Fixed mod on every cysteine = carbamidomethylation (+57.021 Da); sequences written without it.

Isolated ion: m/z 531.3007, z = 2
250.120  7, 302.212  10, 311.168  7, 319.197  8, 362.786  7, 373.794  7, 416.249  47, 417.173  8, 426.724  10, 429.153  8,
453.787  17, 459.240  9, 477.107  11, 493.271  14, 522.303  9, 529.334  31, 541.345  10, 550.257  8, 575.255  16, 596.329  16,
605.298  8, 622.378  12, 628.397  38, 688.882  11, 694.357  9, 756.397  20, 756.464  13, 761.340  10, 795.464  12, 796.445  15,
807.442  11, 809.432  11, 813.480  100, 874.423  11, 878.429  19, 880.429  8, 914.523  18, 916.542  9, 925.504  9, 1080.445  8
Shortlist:
- FTGQVLPTAK, 0.99
Calculated mass: 1060.5917 Da
Precursor mass error: -4.6 ppm
Explained intensity: 49%
Backbone bonds with an ion: 7 of 9
Peak identities:
319.197,y3+
416.249,y4+
529.334,y5+
628.397,y6+
756.464,y7+
813.480,y8+
914.523,y9+
795.464,y8-H2O+
796.445,y8-NH3+
417.173,b4-NH3+
522.303,precursor-H2O++

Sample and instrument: Digest: trypsin. Which instrument? timsTOF Pro.